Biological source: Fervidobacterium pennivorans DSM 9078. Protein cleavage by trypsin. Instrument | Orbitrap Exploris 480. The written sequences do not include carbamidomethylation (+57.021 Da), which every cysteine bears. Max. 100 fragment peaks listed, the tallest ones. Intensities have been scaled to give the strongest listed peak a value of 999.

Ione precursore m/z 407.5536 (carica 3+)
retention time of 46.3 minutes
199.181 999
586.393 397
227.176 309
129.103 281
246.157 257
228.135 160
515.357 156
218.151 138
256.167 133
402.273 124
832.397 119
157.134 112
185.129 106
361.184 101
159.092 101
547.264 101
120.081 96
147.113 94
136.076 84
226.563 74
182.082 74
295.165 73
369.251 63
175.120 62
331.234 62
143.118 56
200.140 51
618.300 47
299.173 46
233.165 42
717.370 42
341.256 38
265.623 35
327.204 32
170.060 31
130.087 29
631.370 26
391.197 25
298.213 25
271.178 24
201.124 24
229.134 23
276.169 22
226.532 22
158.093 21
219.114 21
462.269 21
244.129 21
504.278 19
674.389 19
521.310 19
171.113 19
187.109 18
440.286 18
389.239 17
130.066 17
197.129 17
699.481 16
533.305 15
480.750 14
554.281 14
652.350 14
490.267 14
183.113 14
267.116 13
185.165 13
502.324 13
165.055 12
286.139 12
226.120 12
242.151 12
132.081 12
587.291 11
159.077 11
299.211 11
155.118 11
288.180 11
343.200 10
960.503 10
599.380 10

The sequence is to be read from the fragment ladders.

The uncharged mass of the precursor at m/z 407.5536 (3+) is 1219.639 Da.

y ladder as read from the C-terminus, with water plus a proton (19.018) as the base:
y1 175.120: +156.102 = R
y2 246.157: +71.037 = A
y3 361.184: +115.027 = D
y4 547.264: +186.080 = W
y5 618.300: +71.036 = A
y6 717.370: +99.070 = V
y7 832.397: +115.027 = D
Delta (MH+ - last y): 388.25 = unidentified residues

Beginning at a proton (1.007), read the b ions from the N-terminus:
b? 504.278: +503.271 = unidentified residues
b? 674.389: +170.111 = a gap that could be A + V, or G + L/I

Together the steps give [388.25]DVAWDAR, with each open stretch written as its mass.

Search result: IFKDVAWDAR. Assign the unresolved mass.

IFK accounts for the 388.25 gap (calc. 388.247).
Calculated mass 1219.635 Da; observed 1219.639 Da.

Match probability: 0.99
Interpreted peaks: 120.081 = imm(F) | 158.093 = y1-NH3 | 159.092 = imm(W) | 175.120 = y1 | 233.165 = a2 | 244.129 = b4-NH3(2+) | 246.157 = y2 | 265.623 = y4-NH3(2+) | 286.139 = internal DVA | 343.200 = internal KDV | 361.184 = y3 | 391.197 = internal FKD | 480.750 = y8(2+) | 490.267 = internal FKDV | 504.278 = b4 | 547.264 = y4 | 554.281 = y9(2+) | 618.300 = y5 | 674.389 = b6 | 717.370 = y6 | 832.397 = y7